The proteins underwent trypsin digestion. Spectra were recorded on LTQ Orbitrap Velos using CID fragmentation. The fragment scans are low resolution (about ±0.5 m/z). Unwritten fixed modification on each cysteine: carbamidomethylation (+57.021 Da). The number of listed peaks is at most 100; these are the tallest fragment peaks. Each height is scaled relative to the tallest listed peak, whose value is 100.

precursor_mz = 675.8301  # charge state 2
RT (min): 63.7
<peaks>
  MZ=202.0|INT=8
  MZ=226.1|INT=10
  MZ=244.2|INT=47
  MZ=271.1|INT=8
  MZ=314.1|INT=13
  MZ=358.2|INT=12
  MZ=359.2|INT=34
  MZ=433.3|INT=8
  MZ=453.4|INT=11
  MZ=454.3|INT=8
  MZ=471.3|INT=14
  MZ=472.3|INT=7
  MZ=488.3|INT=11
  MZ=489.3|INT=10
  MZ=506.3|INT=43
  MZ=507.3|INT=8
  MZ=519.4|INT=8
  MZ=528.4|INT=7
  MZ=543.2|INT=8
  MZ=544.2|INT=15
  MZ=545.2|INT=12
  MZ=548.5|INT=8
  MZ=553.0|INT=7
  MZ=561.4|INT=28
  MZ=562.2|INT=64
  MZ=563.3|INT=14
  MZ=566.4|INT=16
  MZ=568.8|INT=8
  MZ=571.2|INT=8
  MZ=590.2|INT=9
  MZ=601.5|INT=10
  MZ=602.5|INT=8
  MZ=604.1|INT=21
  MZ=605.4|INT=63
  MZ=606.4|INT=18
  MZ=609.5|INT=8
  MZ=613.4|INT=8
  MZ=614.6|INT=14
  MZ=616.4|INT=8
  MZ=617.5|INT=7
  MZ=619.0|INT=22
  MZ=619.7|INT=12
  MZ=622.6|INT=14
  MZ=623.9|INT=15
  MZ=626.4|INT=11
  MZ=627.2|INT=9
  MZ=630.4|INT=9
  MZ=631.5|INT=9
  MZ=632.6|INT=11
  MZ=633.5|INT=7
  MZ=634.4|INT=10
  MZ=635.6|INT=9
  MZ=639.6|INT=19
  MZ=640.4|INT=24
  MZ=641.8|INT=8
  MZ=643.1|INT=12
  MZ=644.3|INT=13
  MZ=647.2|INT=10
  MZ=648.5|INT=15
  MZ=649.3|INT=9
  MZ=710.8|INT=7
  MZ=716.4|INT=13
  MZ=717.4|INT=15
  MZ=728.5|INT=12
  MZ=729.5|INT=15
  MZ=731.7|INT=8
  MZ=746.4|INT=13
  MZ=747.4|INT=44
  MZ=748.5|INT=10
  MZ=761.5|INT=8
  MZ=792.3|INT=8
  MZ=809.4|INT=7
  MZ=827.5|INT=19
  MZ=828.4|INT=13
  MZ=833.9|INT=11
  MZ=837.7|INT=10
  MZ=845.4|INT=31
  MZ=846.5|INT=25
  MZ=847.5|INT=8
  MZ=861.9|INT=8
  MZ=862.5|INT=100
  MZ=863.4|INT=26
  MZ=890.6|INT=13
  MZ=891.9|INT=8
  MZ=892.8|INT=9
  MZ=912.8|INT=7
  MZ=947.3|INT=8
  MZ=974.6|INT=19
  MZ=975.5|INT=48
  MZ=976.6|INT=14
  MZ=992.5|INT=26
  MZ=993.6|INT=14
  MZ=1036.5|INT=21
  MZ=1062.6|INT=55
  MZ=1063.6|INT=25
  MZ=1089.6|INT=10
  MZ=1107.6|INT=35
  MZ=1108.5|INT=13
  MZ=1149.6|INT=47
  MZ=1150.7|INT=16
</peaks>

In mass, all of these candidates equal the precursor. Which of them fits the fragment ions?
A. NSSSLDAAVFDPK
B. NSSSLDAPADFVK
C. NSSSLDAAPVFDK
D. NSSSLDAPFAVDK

Choose A, NSSSLDAAVFDPK. In terms of matched b and y ions, the counts are 18 for A, 10 for B, 13 for C and 11 for D.

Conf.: 0.99
Assignments:
202.0,b2
244.2,y2
271.1,b3-H2O
358.2,b4-H2O
359.2,y3
471.3,b5-H2O
488.3,y4-H2O or y9²⁺
506.3,y4
507.3,y4+i
605.4,y5
606.4,y5+i
619.0,y12²⁺
746.4,b8
747.4,y7
748.5,y7+i
827.5,b9-H2O
845.4,b9
862.5,y8
863.4,y8+i
974.6,b10-H2O
975.5,y9
976.6,y9+i
992.5,b10
993.6,b10+i
1062.6,y10
1063.6,y10+i
1089.6,b11-H2O
1107.6,b11
1108.5,b11+i
1149.6,y11
1150.7,y11+i